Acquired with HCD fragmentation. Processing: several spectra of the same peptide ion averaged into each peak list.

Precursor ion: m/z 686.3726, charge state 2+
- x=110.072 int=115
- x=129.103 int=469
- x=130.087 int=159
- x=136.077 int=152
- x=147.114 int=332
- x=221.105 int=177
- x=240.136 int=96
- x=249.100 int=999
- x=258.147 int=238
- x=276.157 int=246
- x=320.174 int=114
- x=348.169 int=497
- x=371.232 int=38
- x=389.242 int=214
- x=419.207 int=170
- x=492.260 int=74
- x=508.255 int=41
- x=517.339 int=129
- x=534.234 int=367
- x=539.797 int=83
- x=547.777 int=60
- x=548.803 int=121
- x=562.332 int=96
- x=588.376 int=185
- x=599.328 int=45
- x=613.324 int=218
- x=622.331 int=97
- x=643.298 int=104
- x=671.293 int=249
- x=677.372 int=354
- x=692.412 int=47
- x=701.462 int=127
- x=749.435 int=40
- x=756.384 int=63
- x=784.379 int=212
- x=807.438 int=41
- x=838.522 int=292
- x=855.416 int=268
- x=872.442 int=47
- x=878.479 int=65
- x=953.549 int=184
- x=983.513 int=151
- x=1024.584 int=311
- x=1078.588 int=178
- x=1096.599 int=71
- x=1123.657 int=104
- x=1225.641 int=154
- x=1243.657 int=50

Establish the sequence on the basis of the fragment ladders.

With m/z 686.3726 and charge 2+, the precursor has a neutral mass of 1370.731 Da.

The y ladder begins at 19.018 (water plus a proton) and is read from the C-terminus:
y1 147.114: +128.096 = K
y2 276.157: +129.043 = E
y3 389.242: +113.085 = L/I
y4 517.339: +128.097 = K
y5 588.376: +71.037 = A
y6 701.462: +113.086 = L/I
y7 838.522: +137.060 = H
y8 953.549: +115.027 = D
y9 1024.584: +71.035 = A
y10 1123.657: +99.073 = V
End of the y ladder to MH+: 248.08 = a gap that may be M(+15.99) + T (this step gives no order)

b series from the N-terminal end, starting value H+ (1.007):
b2 249.100: +248.093 = a gap that may be M(+15.99) + T (this step gives no order)
b3 348.169: +99.069 = V
b4 419.207: +71.038 = A
b5 534.234: +115.027 = D
b6 671.293: +137.059 = H
b7 784.379: +113.086 = L/I
b8 855.416: +71.037 = A
b9 983.513: +128.097 = K
b10 1096.599: +113.086 = L/I
b11 1225.641: +129.042 = E
Delta mass, final b ion to full peptide (MH+ minus water): 128.09 = K

That gives [248.093]VADHLAKLEK; these steps do not settle the rest. I and L are not distinguished.

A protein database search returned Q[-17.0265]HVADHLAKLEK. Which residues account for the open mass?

Q[-17.0265]H weighs 248.091, for the gap of 248.093.
Its calculated mass is 1370.731 Da, and the precursor gives 1370.731.

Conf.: 0.99
Peak labels: 110.072 Imm-H, 129.103 y1-H2O, 130.087 y1-NH3, 147.114 y1, 221.105 a2, 249.100 b2, 258.147 y2-H2O, 276.157 y2, 320.174 a3, 348.169 b3, 371.232 y3-H2O, 389.242 y3, 419.207 b4, 492.260 b9^2+, 517.339 y4, 534.234 b5, 539.797 b10-H2O^2+, 548.803 b10^2+, 562.332 y10^2+, 588.376 y5, 613.324 b11^2+, 643.298 a6, 671.293 b6, 677.372 precursor-H2O^2+, 701.462 y6, 756.384 a7, 784.379 b7, 838.522 y7, 855.416 b8, 953.549 y8, 983.513 b9, 1024.584 y9, 1078.588 b10-H2O, 1096.599 b10, 1123.657 y10, 1225.641 b11